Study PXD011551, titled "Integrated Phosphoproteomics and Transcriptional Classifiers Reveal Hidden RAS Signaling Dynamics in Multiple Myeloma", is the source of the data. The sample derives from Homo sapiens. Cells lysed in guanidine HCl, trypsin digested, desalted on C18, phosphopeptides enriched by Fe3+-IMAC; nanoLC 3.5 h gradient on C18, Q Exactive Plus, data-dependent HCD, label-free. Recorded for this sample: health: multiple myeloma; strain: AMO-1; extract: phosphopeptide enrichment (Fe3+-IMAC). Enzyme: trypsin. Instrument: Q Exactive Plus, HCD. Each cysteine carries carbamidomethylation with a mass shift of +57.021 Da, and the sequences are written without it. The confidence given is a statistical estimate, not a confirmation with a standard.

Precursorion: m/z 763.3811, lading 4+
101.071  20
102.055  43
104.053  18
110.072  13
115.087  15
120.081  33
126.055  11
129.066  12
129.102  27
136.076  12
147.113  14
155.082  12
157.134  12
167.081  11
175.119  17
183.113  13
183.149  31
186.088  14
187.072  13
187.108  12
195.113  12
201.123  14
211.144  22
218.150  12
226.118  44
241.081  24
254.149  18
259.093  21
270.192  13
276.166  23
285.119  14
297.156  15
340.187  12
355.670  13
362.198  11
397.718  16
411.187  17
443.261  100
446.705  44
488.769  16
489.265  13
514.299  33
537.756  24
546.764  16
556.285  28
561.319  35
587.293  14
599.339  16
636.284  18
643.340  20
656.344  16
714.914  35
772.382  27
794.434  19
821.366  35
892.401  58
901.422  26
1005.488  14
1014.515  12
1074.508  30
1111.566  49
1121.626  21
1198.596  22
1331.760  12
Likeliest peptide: RLS[Phospho]AQGQAISVVGSLSSMSPLEEEAPQAK (confidence 99%)
Calculated mass: 3049.4791 Da
Error: +5.3 ppm
Matched intensity: 70%
Protein match: Symplekin (SYMPK, Q92797)
Measured neutral mass: 3049.495 Da
Explained peaks:
101.071  20 = imm(Q)
102.055  43 = imm(E)
104.053  18 = imm(M)
110.072  13 = ?
115.087  15 = ?
120.081  33 = ?
126.055  11 = ?
129.066  12 = ?
129.102  27 = y(1)-H2O
136.076  12 = ?
147.113  14 = y(1)
155.082  12 = ?
157.134  12 = ?
167.081  11 = ?
175.119  17 = ?
183.113  13 = ?
183.149  31 = internal PL-CO
186.088  14 = internal QG
187.072  13 = ?
187.108  12 = internal SV
195.113  12 = ?
201.123  14 = y(2)-NH3
211.144  22 = internal PL
218.150  12 = y(2)
226.118  44 = internal PQ
241.081  24 = internal EE-H2O
254.149  18 = ?
259.093  21 = internal EE
270.192  13 = b(2)
276.166  23 = ?
285.119  14 = ?
297.156  15 = internal APQ
340.187  12 = internal PLE
355.670  13 = ?
362.198  11 = b(7)-H3PO4^2
397.718  16 = b(8)-H3PO4^2
411.187  17 = b(7)^2
443.261  100 = y(4)
446.705  44 = b(8)^2
488.769  16 = ?
489.265  13 = ?
514.299  33 = y(5)
537.756  24 = b(10)-H2O^2
546.764  16 = b(10)^2
556.285  28 = y(10)^2
561.319  35 = ?
587.293  14 = b(11)-H2O^2
599.339  16 = ?
636.284  18 = b(5)
643.340  20 = y(6)
656.344  16 = ?
714.914  35 = ?
772.382  27 = y(7)
794.434  19 = b(8)-H3PO4
821.366  35 = b(7)
892.401  58 = b(8)
901.422  26 = y(8)
1005.488  14 = b(9)
1014.515  12 = y(9)
1074.508  30 = b(10)-H2O
1111.566  49 = y(10)
1121.626  21 = ?
1198.596  22 = y(11)
1331.760  12 = ?